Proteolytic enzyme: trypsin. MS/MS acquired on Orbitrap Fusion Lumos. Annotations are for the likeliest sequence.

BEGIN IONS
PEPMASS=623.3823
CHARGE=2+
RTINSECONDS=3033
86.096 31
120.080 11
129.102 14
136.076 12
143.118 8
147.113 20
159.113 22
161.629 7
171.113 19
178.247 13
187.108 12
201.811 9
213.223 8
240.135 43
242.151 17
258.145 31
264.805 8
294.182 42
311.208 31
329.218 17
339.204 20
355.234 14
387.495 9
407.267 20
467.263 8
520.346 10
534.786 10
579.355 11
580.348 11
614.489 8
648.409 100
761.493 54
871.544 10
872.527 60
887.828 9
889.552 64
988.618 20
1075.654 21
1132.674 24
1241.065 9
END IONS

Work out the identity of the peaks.
147.113 -> y1; 294.182 -> y2; 407.267 -> y3; 520.346 -> y4; 648.409 -> y6; 761.493 -> y7; 889.552 -> y8; 988.618 -> y9; 1075.654 -> y10; 1132.674 -> y11; 171.113 -> b2; 258.145 -> b3; 129.102 -> y1-H2O; 872.527 -> y8-NH3; 240.135 -> b3-H2O; 339.204 -> b4-H2O; 467.263 -> b5-H2O; 580.348 -> b6-H2O; 143.118 -> a2; 159.113 -> SV-CO internal; 187.108 -> SV internal; 242.151 -> QI internal; 355.234 -> IGAL internal; 86.096 -> imm L/I; 120.080 -> imm F

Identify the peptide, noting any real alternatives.
LGSVQIGALLFK 99%

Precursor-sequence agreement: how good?
Compared with the calculated m/z (623.3819), the error amounts to +0.6 ppm.

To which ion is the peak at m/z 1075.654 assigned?
Peak m/z 1075.654 -> y10: the last 10 residues (SVQIGALLFK), charge 1+.

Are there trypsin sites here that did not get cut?
No site was missed.

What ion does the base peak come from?
Ion: y6. m/z: 648.409. Corresponds to the last 6 residues (GALLFK), charge 1+.